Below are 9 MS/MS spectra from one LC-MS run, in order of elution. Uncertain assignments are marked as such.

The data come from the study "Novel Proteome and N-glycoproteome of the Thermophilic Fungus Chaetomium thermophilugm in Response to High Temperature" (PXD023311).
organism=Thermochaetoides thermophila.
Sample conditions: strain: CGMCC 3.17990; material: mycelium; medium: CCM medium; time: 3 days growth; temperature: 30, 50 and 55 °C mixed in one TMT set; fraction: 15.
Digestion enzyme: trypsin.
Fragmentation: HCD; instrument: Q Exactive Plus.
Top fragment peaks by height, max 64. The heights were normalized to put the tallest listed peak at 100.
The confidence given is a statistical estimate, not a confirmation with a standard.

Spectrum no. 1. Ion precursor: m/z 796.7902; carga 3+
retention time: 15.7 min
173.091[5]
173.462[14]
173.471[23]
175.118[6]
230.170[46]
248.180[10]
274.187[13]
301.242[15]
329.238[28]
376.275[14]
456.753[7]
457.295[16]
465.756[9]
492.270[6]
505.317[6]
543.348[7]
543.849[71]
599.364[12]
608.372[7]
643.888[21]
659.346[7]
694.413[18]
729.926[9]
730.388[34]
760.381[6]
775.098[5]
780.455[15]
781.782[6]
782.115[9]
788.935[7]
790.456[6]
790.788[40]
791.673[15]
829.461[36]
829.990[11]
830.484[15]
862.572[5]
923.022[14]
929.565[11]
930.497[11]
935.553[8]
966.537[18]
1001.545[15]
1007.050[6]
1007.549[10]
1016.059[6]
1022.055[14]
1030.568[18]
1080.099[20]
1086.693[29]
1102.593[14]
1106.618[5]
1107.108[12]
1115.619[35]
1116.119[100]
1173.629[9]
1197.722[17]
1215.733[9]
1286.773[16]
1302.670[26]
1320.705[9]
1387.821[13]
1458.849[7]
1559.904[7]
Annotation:
376.275,y1
505.317,y2
862.572,y3
1086.693,y5
543.849,y5(2+)
1215.733,y6
608.372,y6(2+)
1286.773,y7
643.888,y7(2+)
1387.821,y8
694.413,y8(2+)
1458.849,y9
729.926,y9(2+)
1559.904,y10
780.455,y10(2+)
829.990,y11(2+)
923.022,y13(2+)
966.537,y14(2+)
1030.568,y15(2+)
329.238,b1
457.295,b2
730.388,b5
829.461,b6
1001.545,b8
1102.593,b9
1173.629,b10
1302.670,b11
1007.050,b15(2+)
1197.722,y6-18
599.364,y6-18(2+)
1022.055,y15-17(2+)
301.242,a1
790.788,precursor-18(3+)
173.091,internal-TA
230.170,tag ion
830.484,y11(2+)+i
1007.549,b15(2+)+i
ID: [TMT6plex]-VQSGEVTATAEE[Dehydrated]IK[TMT6plex]EK[TMT6plex]
Match confidence: very likely, 85%

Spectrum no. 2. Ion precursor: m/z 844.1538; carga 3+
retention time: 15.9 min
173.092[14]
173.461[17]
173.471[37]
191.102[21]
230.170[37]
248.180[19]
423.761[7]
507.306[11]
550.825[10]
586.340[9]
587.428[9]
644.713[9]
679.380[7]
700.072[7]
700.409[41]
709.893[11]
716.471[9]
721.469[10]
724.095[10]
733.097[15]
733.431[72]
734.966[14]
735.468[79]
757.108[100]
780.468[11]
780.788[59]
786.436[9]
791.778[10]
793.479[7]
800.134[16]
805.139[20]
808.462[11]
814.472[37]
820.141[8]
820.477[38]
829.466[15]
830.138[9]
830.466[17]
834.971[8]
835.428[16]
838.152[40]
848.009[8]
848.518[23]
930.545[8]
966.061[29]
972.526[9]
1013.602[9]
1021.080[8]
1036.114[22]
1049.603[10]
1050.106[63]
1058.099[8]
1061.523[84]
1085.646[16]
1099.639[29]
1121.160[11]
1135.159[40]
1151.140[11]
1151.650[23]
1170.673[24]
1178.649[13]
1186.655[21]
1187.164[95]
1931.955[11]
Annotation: none
ID: not identified

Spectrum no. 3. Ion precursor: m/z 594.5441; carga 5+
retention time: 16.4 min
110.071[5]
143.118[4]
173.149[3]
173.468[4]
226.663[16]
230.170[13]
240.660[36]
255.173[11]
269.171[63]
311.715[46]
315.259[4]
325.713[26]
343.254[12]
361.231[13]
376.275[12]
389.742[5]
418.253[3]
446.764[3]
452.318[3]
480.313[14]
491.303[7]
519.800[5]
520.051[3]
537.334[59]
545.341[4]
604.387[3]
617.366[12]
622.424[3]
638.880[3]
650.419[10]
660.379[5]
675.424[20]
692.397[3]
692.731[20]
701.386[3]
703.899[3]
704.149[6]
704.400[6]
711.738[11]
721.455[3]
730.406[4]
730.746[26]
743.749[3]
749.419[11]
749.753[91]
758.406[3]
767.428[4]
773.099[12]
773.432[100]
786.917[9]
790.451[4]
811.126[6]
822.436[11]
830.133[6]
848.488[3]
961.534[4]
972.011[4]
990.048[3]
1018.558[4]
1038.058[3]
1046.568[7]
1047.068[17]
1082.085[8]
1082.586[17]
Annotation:
376.275,y1
491.303,y2
604.387,y3
675.424,y4
790.451,y5
638.880,y7(2+)
545.341,y8(3+)
617.366,y10(3+)
660.379,y11(3+)
692.731,y12(3+)
711.738,y13(3+)
730.746,y14(3+)
749.753,y15(3+)
773.432,y16(3+)
811.126,y17(3+)
830.133,y18(3+)
343.254,b1
480.313,b2
240.660,b2(2+)
537.334,b3
269.171,b3(2+)
650.419,b4
325.713,b4(2+)
721.455,b5
361.231,b5(2+)
389.742,b6(2+)
418.253,b7(2+)
446.764,b8(2+)
315.259,a1
452.318,a2
622.424,a4
110.071,immonium H
230.170,tag ion
ID: [TMT6plex]-LHGLAGGGPESEK[TMT6plex]K[TMT6plex]EDALDK[TMT6plex] with an M+1 precursor
Match confidence: near certain, 99%

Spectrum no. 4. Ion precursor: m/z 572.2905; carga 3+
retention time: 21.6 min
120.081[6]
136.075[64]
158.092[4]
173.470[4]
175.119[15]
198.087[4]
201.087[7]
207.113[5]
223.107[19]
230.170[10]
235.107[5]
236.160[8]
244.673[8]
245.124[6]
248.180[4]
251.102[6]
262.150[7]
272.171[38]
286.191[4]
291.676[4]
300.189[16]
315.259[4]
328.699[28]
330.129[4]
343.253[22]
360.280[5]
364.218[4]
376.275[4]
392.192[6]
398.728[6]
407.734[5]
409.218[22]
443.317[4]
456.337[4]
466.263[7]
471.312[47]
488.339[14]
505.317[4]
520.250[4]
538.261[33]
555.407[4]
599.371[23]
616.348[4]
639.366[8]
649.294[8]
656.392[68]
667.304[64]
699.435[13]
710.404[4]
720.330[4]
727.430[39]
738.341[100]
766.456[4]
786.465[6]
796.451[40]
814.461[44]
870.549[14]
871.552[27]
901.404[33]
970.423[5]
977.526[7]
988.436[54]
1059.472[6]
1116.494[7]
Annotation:
175.119,y1
262.150,y2
409.218,y3
538.261,y4
667.304,y5
738.341,y6
901.404,y7
988.436,y8
1059.472,y9
1116.494,y10
343.253,b1
471.312,b2
599.371,b3
656.392,b4
727.430,b5
814.461,b6
977.526,b7
158.092,y1-17
245.124,y2-17
392.192,y3-17
520.250,y4-18
649.294,y5-18
720.330,y6-18
970.423,y8-18
639.366,b4-17
710.404,b5-17
796.451,b6-18
315.259,a1
443.317,a2
699.435,a5
786.465,a6
201.087,internal-AE
207.113,internal-YA-28
223.107,internal-SY-28
235.107,internal-YA
251.102,internal-SY
330.129,internal-AEQ[Deamidated]
120.081,immonium F
136.075,immonium Y
230.170,tag ion
ID: [TMT6plex]-LQQGASYAEQ[Deamidated]FSR
Match confidence: near certain, 99%

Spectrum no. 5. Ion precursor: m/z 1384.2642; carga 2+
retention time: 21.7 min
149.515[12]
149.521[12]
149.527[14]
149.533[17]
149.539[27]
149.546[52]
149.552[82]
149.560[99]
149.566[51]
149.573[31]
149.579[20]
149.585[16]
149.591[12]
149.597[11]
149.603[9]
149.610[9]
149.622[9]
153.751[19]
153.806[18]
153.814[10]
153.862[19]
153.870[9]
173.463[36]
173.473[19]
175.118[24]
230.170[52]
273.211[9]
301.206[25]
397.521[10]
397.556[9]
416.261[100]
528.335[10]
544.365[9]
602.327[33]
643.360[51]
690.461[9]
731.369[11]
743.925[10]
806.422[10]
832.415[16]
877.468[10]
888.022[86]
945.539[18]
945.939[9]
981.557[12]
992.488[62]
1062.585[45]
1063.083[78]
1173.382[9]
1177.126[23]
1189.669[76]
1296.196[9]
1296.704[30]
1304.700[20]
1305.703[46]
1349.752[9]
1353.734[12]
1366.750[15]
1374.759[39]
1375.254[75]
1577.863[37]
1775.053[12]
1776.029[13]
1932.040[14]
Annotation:
175.118,y1
416.261,y3
602.327,y5
731.369,y6
832.415,y7
1189.669,y8
1304.700,y9
1775.053,y11
888.022,y11(2+)
945.539,y12(2+)
1062.585,y14(2+)
1177.126,y16(2+)
301.206,b1
528.335,b3
643.360,b4
806.422,b5
877.468,b6
992.488,b7
1349.752,b8
1577.863,b10
1296.704,b17(2+)
273.211,a1
1374.759,precursor-18(2+)
1375.254,precursor-17(2+)
230.170,tag ion
1063.083,y14(2+)+i
1305.703,y9+i
ID: [TMT6plex]-ALNDYADK[TMT6plex]LDK[TMT6plex]TEADQIR with an M+1 precursor
Match confidence: near certain, 99%

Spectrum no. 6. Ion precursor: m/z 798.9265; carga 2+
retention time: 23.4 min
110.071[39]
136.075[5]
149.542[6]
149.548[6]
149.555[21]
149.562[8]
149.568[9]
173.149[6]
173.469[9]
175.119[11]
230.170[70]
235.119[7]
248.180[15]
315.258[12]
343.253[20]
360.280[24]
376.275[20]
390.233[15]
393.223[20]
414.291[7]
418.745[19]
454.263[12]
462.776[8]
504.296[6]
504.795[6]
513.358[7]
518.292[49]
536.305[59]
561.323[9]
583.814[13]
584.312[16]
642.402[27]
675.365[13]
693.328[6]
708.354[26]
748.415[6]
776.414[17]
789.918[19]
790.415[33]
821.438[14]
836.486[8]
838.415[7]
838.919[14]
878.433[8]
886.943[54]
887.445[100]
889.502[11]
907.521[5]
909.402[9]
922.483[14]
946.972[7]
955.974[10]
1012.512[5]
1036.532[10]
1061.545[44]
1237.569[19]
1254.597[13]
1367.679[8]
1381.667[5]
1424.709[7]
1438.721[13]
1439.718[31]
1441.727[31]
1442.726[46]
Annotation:
376.275,y1
536.305,y2
708.354,y4
821.438,y5
922.483,y6
1036.532,y7
1254.597,y8
343.253,b1
561.323,b2
675.365,b3
776.414,b4
889.502,b5
1061.545,b7
518.292,y2-18
1237.569,y8-17
315.258,a1
748.415,a4
789.918,precursor-18(2+)
790.415,precursor-17(2+)
230.170,tag ion
ID: [TMT6plex]-LW[Dioxidation]NTLGDC[Carbamidomethyl]K[TMT6plex]
Match confidence: very likely, 90%

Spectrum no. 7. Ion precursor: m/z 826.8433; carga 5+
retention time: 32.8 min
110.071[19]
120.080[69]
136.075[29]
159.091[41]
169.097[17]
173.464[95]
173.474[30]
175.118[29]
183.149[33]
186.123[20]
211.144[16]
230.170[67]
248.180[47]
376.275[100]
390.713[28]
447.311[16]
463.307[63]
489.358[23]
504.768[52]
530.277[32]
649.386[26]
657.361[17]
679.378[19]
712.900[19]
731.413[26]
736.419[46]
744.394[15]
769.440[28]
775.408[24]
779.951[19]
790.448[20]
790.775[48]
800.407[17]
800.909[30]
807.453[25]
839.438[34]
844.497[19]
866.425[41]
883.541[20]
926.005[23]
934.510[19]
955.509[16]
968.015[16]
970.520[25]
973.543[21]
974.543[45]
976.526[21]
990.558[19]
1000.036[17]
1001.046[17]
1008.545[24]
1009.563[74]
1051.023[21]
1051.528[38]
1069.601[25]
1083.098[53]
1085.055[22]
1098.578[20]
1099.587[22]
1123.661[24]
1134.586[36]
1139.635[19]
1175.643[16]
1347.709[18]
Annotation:
376.275,y1
463.307,y2
649.386,y3
736.419,y4
807.453,y5
970.520,y6
1098.578,y7
731.413,b5
844.497,b6
1009.563,b18(2+)
1083.098,b19(2+)
1139.635,b20(2+)
1001.046,b18-17(2+)
120.080,immonium F
136.075,immonium Y
159.091,immonium W
230.170,tag ion
1099.587,y7+i
ID: [TMT6plex]-ETLASIQGPNAPRPTLAAFLANDDPAAVQYASWSK[TMT6plex] with an M+1 precursor
Match confidence: likely, 80%
Runners-up: [TMT6plex]-ETLASIQGPNAPRPTLAAFLAN[Deamidated]DDPAAVQYASWSK[TMT6plex] [long shot, 5%]
Deamidation and a 13C precursor both add about 1 Da.

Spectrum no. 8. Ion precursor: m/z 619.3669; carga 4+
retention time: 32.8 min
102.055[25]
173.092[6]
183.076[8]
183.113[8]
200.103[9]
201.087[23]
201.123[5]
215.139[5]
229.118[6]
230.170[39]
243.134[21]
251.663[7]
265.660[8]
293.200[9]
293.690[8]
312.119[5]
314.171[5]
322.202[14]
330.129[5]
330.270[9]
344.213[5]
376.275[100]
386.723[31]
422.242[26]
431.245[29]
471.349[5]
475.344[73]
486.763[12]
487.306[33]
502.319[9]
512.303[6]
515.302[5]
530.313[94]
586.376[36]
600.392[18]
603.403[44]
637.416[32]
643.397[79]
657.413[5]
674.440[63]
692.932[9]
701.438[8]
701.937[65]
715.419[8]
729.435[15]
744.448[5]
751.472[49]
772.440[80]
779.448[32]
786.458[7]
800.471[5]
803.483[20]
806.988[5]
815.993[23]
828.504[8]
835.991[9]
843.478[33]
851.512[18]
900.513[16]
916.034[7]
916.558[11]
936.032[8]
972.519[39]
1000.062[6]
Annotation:
376.275,y1
475.344,y2
603.403,y3
674.440,y4
803.483,y5
637.416,y7(2+)
701.937,y8(2+)
751.472,y9(2+)
815.993,y10(2+)
851.512,y11(2+)
916.034,y12(2+)
344.213,b1
431.245,b2
530.313,b3
643.397,b4
772.440,b5
843.478,b6
972.519,b7
779.448,b10(2+)
835.991,b11(2+)
900.513,b12(2+)
936.032,b13(2+)
1000.062,b14(2+)
586.376,y3-17
293.690,y3-17(2+)
657.413,y4-17
786.458,y5-17
692.932,y8-18(2+)
806.988,y10-18(2+)
512.303,b3-18
502.319,a3
744.448,a5
173.092,internal-EA-28
183.076,internal-EA-18
200.103,internal-AQ
201.087,internal-EA
201.123,internal-EV-28
215.139,internal-LE-28
229.118,internal-EV
243.134,internal-LE
312.119,internal-EAE-18
314.171,internal-LEA
330.129,internal-EAE
471.349,internal-K[TMT6plex]L
487.306,internal-EK[TMT6plex]
600.392,internal-EK[TMT6plex]L
715.419,internal-EVEK[TMT6plex]
729.435,internal-EK[TMT6plex]LE
102.055,immonium E
230.170,tag ion
ID: [TMT6plex]-NSVLEAEVEK[TMT6plex]LEAQVK[TMT6plex] with an M+1 precursor
Match confidence: near certain, 99%

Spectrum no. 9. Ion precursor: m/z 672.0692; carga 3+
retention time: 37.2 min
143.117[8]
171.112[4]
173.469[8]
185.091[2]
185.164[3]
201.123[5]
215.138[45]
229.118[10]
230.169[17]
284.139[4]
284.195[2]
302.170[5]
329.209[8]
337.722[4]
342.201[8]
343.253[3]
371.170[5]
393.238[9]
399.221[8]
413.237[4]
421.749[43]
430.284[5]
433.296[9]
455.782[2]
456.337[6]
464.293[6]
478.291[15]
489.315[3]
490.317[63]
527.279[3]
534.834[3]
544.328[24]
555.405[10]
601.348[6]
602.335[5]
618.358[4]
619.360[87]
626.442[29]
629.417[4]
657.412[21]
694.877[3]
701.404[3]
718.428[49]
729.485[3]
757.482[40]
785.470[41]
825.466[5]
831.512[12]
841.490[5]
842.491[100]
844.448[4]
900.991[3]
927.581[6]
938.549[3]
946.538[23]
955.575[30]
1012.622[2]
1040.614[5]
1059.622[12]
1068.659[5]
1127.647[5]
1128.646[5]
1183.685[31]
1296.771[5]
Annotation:
433.296,y2
619.360,y3
718.428,y4
831.512,y5
946.538,y6
1059.622,y7
430.284,b2
544.328,b3
657.412,b4
785.470,b5
842.491,b6
955.575,b7
1068.659,b8
1183.685,b9
1296.771,b10
601.348,y3-18
602.335,y3-17
701.404,y4-17
825.466,b6-17
938.549,b7-17
629.417,a4
927.581,a7
143.117,internal-GI-28
171.112,internal-GI
201.123,internal-LD-28
229.118,internal-LD
284.195,internal-GIL
342.201,internal-ILD
399.221,internal-LVE[Carbamidomethyl]
230.169,tag ion
ID: [TMT6plex]-SINLQGILDLVE[Carbamidomethyl]GK[TMT6plex]
Match confidence: toss-up, 50%